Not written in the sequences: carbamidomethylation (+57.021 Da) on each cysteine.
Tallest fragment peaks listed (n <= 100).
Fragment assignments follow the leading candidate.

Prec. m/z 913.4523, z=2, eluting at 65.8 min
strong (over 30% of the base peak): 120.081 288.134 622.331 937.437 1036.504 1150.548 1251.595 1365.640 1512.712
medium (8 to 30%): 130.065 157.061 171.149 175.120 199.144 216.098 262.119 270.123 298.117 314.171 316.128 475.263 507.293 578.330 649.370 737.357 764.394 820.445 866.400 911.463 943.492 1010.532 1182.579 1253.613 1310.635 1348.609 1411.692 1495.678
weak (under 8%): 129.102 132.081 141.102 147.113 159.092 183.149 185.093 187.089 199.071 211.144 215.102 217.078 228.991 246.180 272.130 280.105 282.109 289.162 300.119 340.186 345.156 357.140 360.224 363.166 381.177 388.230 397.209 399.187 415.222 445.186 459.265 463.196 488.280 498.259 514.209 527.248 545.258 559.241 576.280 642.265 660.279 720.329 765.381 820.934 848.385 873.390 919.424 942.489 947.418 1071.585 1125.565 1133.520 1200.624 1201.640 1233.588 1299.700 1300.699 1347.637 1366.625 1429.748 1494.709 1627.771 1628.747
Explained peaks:
147.113 y1 +K
246.180 y2 +V
360.224 y3 +N
507.293 y4 +F
578.330 y5 +A
649.370 y6 +A
764.394 y7 +D
911.463 y8 +F
1010.532 y9 +V
1125.565 y10 +D
1182.579 y11 +G
1253.613 y12 +A
1310.635 y13 +G
1411.692 y14 +T
1627.771 y16 +DT
199.144 b2 +VV
314.171 b3 +D
415.222 b4 +T
129.102 y1-H2O
1494.709 y15-H2O
397.209 b4-H2O
498.259 b5-H2O
171.149 a2
120.081 F immonium
Call: VVDTTGAGDVFDAAFNVK [99%]
Modifications: none
Molecular formula: C81H124N20O28
Mass error: +0.4 ppm
Intensity explained: 25%
Precursor neutral mass: 1824.890 Da
Peptide ends: one end was not made by the enzyme
Order not fixed by the main ion series: none

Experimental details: Sample details: organism: Metallosphaera javensis and Candidatus Micrarchaeota ARM-1; material: whole cells; treatment: co-culture with symbiont ARM-1. Protein digestion was performed with trypsin. The instrument in this experiment was Orbitrap Exploris 480; ions were fragmented by HCD.